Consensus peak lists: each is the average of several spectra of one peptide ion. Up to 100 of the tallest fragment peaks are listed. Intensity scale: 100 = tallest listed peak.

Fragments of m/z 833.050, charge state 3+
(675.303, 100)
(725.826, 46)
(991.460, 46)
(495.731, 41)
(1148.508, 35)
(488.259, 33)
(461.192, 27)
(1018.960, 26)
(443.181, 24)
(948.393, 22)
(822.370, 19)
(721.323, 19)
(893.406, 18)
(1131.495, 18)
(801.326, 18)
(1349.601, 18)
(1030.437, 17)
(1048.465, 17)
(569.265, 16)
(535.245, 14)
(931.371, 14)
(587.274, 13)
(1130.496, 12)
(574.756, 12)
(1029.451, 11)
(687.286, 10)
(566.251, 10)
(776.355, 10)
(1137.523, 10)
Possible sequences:
* GTNTSPENFVTPDFPATWGAMEK - 0.99
Modified residues: none
Monoisotopic mass: 2496.1267 Da
Cleavages seen: 12 of 22
Order taken from the database: G1-S5, P6-E7, P12-D13, G19-K23
Identified fragments:
- 443.181: b5-H2O
- 461.192: b5
- 495.731: y9^2
- 535.245: y5
- 569.265: y10^2
- 587.274: int. PENFV
- 675.303: y12^2
- 687.286: b7
- 721.323: y6
- 725.826: y13^2
- 801.326: b8
- 822.370: y7
- 893.406: y8
- 931.371: b9-NH3
- 948.393: b9
- 1018.960: y18^2
- 1029.451: b10-H2O
- 1030.437: b10-NH3
- 1130.496: b11-H2O
- 1137.523: y10
- 1148.508: b11
- 1349.601: y12

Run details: The sample is from Zea mays. The spectra were recorded with CID fragmentation.